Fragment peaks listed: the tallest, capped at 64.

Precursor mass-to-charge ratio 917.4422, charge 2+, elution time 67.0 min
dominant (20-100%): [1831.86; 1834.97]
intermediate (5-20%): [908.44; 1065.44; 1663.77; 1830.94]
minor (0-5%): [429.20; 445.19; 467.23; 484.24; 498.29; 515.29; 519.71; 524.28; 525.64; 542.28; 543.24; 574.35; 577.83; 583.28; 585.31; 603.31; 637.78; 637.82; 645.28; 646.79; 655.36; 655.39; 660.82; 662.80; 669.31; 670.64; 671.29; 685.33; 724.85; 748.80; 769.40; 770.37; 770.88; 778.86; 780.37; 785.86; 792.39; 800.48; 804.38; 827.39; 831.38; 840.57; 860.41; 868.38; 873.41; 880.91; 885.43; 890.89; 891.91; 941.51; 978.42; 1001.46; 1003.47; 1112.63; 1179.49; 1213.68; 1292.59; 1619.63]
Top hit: LAEDILNSM(ox)FEASYSK, 90%
Modified residues: oxidation on M9; Chemical formula: C80H124N18O29S; Calculated monoisotopic mass: 1832.8502 Da; Mass error: +10.7 ppm; Intensity explained: 16%; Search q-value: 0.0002; Protein: FLII actin remodeling protein (FLII, A0AAA9TV36); Measured neutral mass: 1832.870 Da; Residues the ladder does not order: L1-D4, F10-A12, S13-K16
Ion assignments: y4 at 484.24, y7 +FEA at 831.38, y8 +M(ox) at 978.42, y9 +S at 1065.44, y10 +N at 1179.49, y11++ +L at 646.79, b4 at 429.20, b5 +I at 542.28, b6 +L at 655.36, b7 +N at 769.40, b9 +SM(ox) at 1003.47, y11-H2O++ at 637.78, parent-CH4SO++ at 885.43

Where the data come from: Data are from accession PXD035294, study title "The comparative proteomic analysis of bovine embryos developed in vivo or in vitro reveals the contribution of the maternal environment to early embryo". The sample was obtained from Bos taurus. Protease for the digest: trypsin. For these measurements the instrument was timsTOF.